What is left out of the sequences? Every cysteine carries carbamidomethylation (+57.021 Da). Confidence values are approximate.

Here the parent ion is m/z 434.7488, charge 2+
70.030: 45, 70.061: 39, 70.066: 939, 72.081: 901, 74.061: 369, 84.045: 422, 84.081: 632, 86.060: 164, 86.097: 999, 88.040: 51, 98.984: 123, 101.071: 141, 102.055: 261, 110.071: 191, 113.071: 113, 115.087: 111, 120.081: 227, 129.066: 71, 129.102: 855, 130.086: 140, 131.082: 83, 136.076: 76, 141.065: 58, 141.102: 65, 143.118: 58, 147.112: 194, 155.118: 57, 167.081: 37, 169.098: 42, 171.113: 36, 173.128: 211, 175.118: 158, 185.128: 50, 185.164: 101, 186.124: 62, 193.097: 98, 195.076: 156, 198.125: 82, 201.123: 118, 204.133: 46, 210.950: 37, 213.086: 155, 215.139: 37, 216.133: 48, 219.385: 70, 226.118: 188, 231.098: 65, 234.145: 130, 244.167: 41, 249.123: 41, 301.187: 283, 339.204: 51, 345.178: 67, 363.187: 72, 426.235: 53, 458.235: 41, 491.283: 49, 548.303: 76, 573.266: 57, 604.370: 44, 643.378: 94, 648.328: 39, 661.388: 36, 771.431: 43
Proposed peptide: PQLTQPGK (prob. 0.80)
Neutral mass: 867.483 Da
Peak identities: y(1) +K (147.112), y(2) +G (204.133), y(3) +P (301.187), y(6) +LTQ (643.378), y(7) +Q (771.431), b(2) +PQ (226.118), b(3) +L (339.204), y(1)-H2O (129.102), y(1)-NH3 (130.086), y(2)-H2O (186.124), b(6)-NH3 (648.328), a(2) (198.125), precursor-NH3 2+ (426.235), imm P (70.066), imm T (74.061), imm Q-NH3 (84.045), imm K-NH3 (84.081), imm L/I (86.097), imm Q (101.071)

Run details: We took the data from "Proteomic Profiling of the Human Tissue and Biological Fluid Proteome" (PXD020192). The analysed material came from Homo sapiens. The sample: material: medulla oblongata; clinical group: normal. Cleaved with trypsin. Fragment spectra were generated by HCD and measured on Q Exactive HF.